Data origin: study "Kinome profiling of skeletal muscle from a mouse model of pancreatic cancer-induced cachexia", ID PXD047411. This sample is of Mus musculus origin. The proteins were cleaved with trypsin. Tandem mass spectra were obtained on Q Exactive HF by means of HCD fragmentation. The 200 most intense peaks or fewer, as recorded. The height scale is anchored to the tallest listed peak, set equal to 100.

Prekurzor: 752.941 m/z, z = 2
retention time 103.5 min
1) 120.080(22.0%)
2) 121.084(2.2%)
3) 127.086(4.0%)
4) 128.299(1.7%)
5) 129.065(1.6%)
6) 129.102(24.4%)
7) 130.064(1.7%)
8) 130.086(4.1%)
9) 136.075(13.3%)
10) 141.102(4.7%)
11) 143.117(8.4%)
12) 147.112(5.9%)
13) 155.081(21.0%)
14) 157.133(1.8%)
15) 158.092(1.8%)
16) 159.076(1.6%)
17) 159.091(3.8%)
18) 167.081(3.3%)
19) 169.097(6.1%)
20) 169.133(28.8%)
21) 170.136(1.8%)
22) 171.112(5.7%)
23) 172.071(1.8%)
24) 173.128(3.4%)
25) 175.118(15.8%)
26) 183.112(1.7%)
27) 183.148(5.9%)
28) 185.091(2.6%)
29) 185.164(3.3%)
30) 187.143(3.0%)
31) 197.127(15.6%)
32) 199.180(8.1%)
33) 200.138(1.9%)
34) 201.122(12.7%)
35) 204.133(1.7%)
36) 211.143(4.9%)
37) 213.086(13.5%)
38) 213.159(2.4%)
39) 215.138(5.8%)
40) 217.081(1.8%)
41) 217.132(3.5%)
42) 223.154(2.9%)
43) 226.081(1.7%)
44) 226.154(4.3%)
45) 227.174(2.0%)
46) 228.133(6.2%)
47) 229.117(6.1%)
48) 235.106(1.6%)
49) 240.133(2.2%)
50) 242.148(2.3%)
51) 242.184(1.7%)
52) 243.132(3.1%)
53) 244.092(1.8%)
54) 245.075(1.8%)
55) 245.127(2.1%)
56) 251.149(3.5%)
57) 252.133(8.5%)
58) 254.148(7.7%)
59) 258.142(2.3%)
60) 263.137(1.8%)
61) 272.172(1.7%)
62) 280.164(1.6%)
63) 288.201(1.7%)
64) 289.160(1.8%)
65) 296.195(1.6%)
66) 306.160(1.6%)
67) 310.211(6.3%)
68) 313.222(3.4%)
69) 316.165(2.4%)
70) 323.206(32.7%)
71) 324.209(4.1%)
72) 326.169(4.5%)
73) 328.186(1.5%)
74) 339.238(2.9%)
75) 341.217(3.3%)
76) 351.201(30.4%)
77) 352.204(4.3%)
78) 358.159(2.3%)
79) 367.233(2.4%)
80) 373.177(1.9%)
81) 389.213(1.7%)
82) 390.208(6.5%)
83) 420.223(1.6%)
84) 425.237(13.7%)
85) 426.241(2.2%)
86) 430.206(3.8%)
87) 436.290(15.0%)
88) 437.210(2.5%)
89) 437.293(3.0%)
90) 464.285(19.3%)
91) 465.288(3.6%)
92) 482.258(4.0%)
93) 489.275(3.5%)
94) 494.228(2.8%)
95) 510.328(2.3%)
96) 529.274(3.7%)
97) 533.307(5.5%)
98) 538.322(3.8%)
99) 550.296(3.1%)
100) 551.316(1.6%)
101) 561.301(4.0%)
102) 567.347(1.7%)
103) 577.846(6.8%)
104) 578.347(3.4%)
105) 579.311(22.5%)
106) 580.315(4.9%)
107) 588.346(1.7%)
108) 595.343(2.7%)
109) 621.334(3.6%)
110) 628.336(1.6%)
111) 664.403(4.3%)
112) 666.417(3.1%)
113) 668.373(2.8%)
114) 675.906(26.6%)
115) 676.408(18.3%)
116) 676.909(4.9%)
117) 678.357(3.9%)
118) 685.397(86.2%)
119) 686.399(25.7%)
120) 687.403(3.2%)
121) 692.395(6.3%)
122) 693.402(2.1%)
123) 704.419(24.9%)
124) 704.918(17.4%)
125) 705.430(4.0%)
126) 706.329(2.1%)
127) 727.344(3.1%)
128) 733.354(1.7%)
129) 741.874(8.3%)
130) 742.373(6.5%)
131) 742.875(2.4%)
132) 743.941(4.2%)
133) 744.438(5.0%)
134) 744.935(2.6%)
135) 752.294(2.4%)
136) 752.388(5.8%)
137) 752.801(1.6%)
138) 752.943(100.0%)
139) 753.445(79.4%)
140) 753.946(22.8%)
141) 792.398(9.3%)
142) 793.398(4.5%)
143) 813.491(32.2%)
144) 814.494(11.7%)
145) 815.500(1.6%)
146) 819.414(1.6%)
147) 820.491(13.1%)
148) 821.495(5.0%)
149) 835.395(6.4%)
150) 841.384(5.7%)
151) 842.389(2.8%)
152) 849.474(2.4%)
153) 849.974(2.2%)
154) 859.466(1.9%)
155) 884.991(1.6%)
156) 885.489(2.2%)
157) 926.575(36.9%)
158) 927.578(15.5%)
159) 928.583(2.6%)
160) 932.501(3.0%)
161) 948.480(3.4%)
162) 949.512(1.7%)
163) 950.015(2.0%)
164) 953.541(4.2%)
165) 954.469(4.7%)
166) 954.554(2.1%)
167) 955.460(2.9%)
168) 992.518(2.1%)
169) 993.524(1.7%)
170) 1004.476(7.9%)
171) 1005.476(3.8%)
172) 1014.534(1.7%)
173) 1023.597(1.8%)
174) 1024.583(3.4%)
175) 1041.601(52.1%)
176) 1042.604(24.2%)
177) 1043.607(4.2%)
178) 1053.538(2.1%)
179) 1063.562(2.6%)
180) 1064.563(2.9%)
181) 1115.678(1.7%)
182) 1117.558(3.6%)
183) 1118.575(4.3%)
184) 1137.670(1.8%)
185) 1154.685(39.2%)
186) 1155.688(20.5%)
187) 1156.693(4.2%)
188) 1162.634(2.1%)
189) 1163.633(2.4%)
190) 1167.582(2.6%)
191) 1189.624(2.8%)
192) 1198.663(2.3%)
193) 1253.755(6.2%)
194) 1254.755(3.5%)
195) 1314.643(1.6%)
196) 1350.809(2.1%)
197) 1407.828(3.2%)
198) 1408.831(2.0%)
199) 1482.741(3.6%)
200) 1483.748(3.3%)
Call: PGPVLDLKPVVTNR
Reliability: 0.99
Molecular formula: C68H117N19O19
Theoretical neutral mass: 1503.8773 Da
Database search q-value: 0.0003
Protein: Titin (Ttn, A2ASS6)
Peptide ends: one end was not made by the enzyme
Order not fixed by the main ion series: none
Annotated peaks: 127.086 = a2 | 155.081 = b2 | 158.092 = y1-NH3 | 169.133 = int. PV-CO | 170.136 = int. PV-CO 13C | 173.128 = int. VT-CO | 175.118 = y1 | 183.112 = int. VT-H2O | 185.164 = int. VL-CO | 197.127 = int. PV | 201.122 = int. VT | 213.159 = int. VL | 226.154 = int. KP | 229.117 = int. LD | 242.184 = int. LK | 252.133 = b3 | 254.148 = int. GPV | 289.160 = y2 | 296.195 = int. PVV | 310.211 = int. PVL | 323.206 = a4 | 324.209 = a4 13C | 328.186 = int. VLD | 339.238 = int. LKP | 351.201 = b4 | 352.204 = b4 13C | 367.233 = int. GPVL | 390.208 = y3 | 425.237 = int. PVLD | 426.241 = int. PVLD 13C | 436.290 = a5 | 437.293 = a5 13C | 464.285 = b5 | 465.288 = b5 13C | 489.275 = y4 | 538.322 = int. PVLDL | 551.316 = a6 | 561.301 = b6-H2O | 577.846 = y10 2+ | 578.347 = y10 2+ 13C | 579.311 = b6 | 580.315 = b6 13C | 588.346 = y5 | 664.403 = a7 | 666.417 = int. PVLDLK | 668.373 = y6-NH3 | 675.906 = y12 2+ | 676.408 = y12 2+ 13C | 676.909 = y12 2+ 13C2 | 685.397 = y6 | 686.399 = y6 13C | 687.403 = y6 13C2 | 692.395 = b7 | 693.402 = b7 13C | 704.419 = y13 2+ | 704.918 = y13 2+ 13C | 743.941 = precursor-H2O 2+ | 744.438 = precursor-H2O 2+ 13C | 744.935 = precursor-H2O 2+ 13C2 | 752.943 = precursor 2+ | 753.445 = precursor 2+ 13C | 753.946 = precursor 2+ 13C2 | 813.491 = y7 | 814.494 = y7 13C | 815.500 = y7 13C2 | 820.491 = b8 | 821.495 = b8 13C | 926.575 = y8 | 927.578 = y8 13C | 928.583 = y8 13C2 | 1023.597 = y9-H2O | 1024.583 = y9-NH3 | 1041.601 = y9 | 1042.604 = y9 13C | 1043.607 = y9 13C2 | 1115.678 = b11 | 1154.685 = y10 | 1155.688 = y10 13C | 1156.693 = y10 13C2 | 1253.755 = y11 | 1254.755 = y11 13C | 1350.809 = y12 | 1407.828 = y13 | 1408.831 = y13 13C